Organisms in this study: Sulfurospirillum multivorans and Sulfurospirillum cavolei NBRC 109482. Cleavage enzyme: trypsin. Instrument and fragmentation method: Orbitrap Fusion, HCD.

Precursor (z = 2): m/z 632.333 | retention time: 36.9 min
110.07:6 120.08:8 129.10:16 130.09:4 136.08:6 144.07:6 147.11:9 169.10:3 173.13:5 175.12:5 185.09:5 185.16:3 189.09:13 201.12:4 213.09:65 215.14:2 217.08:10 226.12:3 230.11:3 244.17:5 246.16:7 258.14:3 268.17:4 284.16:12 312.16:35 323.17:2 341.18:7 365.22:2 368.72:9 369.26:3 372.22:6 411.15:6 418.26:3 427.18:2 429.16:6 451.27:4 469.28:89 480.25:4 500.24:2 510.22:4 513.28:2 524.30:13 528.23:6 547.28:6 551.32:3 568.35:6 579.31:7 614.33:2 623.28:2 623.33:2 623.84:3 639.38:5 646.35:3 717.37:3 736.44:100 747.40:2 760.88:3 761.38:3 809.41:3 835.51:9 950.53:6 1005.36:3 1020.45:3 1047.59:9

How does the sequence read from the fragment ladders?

The precursor ion (m/z 632.333, charge 2+) has a neutral mass of 1262.651 Da.

y ladder, read from the C-terminal end, beginning with water plus a proton (19.018):
y1 147.11: +128.09 = K
y3 372.22: +225.11 = a gap that could be P + Q
y4 469.28: +97.06 = P
y5 568.35: +99.07 = V
y6 639.38: +71.03 = A
y7 736.44: +97.06 = P
y8 835.51: +99.07 = V
y9 950.53: +115.02 = D
y10 1047.59: +97.06 = P
Gap from the last y ion to MH+: 216.07 = a gap that could be D + T, or E + S

b ladder, read from the N-terminal end, beginning with a proton (1.007):
b2 217.08: +216.07 = a gap that could be D + T, or E + S
b4 429.16: +212.08 = a gap that could be D + P
b5 528.23: +99.07 = V

Combined: [gap 216.07]PDVPAVP[gap 225.11]K. These steps give only the mass of each gap.

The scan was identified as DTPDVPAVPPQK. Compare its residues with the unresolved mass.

Gap 216.07 -> DT (216.075)
Gap 225.11 -> PQ (225.111)
The whole peptide comes to 1262.651 Da, against 1262.651 measured.

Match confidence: very high
Peak annotations:
- y7, 736.44
- y4, 469.28
- internal PD, 213.09
- internal PDV, 312.16
- y1-H2O, 129.10
- a2, 189.09
- y10 2+, 524.30
- b2, 217.08
- y10, 1047.59
- y8, 835.51
- y1, 147.11
- y7 2+, 368.72
- internal PDVPAV, 579.31
- b4, 429.16
- y9, 950.53
- b5, 528.23
- y5, 568.35
- b4-H2O, 411.15
- y3, 372.22
- y6, 639.38
- internal PD-CO, 185.09
- y1-NH3, 130.09
- y4-H2O, 451.27
- b5-H2O, 510.22
- internal PDVPA, 480.25
- internal VPA, 268.17
- parent-H2O 2+ M+1, 623.84
- y8 2+, 418.26
- internal PA, 169.10
- internal PQ, 226.12
- y5-NH3, 551.32
- y2-NH3, 258.14
- parent-H2O 2+, 623.33
- internal PAVP, 365.22
- internal PPQ, 323.17
- a5, 500.24